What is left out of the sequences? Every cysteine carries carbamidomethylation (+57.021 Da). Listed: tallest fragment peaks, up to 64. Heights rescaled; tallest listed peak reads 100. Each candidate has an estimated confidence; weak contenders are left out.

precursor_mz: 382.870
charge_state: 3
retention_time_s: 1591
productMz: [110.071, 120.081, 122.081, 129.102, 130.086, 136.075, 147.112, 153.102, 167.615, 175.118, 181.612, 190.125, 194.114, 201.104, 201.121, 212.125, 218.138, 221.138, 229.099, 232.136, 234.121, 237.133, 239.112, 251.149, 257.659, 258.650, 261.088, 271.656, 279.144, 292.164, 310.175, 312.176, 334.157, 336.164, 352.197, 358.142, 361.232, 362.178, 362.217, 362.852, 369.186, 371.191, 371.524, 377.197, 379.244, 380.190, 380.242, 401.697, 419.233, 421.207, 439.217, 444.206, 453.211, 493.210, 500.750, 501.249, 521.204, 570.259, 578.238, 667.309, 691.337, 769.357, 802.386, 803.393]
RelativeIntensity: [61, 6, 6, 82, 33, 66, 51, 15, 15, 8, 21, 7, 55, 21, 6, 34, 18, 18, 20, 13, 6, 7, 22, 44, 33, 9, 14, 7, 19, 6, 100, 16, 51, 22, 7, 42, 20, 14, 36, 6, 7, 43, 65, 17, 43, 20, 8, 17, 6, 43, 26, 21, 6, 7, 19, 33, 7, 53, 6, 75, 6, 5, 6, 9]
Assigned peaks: 310.175 = y2, 129.102 = y1-H2O, 667.309 = y5, 136.075 = imm. Y, 110.071 = imm. H, 570.259 = y4, 147.112 = y1, 334.157 = y5++, 251.149 = internal-IH, 421.207 = y3-H2O, 379.244 = b3, 358.142 = internal-PME, 362.217 = b3-NH3, 130.086 = y1-NH3, 439.217 = y3, 239.112 = internal-HT, 336.164 = internal-HTP, 201.104 = internal-PM-CO, 181.612 = b3-NH3++, 444.206 = y7-H2O++, 361.232 = b3-H2O, 229.099 = internal-PM, 500.750 = b8++, 377.197 = precursor-NH3+++, 261.088 = internal-ME, 232.136 = b4-NH3++, 190.125 = b3++, 352.197 = internal-IHT, 521.204 = internal-PMEY, 292.164 = y2-H2O, 453.211 = y7++
Best candidate: KIHTPMEYK
Match confidence: confident, 99%
PTMs: none
Molecular formula: C52H83N13O14S
Share of listed intensity explained: 66%
Bonds covered: 7 of 8
Protein match: Isocitrate dehydrogenase [NAD] subunit beta, mitochondrial (IDH3B, O43837)
Species: Homo sapiens
Measured neutral mass: 1145.588 Da
Order not fixed by the main ion series: K1-I2

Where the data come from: Source species: Homo sapiens. The method of fragmentation was HCD.